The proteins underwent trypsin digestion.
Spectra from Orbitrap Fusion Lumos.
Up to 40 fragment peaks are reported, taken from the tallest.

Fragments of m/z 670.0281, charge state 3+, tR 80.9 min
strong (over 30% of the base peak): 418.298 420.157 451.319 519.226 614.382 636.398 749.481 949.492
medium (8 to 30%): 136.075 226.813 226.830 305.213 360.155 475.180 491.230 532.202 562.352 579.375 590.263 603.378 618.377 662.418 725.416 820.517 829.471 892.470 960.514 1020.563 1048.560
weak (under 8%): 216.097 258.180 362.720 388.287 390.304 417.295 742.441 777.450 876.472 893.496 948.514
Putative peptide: (tmtpro)-LPFDDGVMSQYK(tmtpro) (0.99)
Mods: a TMTpro tag on the N-terminus and a TMTpro tag on K12
Molecular formula: C79[13C]14H144N16[15N]4O26S
Matched intensity: 51%
Cleavages seen: 10 of 11
Order taken from the database: P2-F3
Fragment annotation: {"451.319": "y1", "418.298": "b1", "949.492": "b6", "614.382": "y2", "136.075": "imm Y", "1048.560": "b7", "829.471": "y4", "662.418": "b3", "1020.563": "a7", "305.213": "whole tag", "725.416": "y3-NH3", "475.180": "internal-PFDD", "960.514": "y5", "360.155": "internal-PFD", "892.470": "b5", "532.202": "internal-PFDDG", "777.450": "b4", "742.441": "y3", "390.304": "a1", "216.097": "internal-SQ"}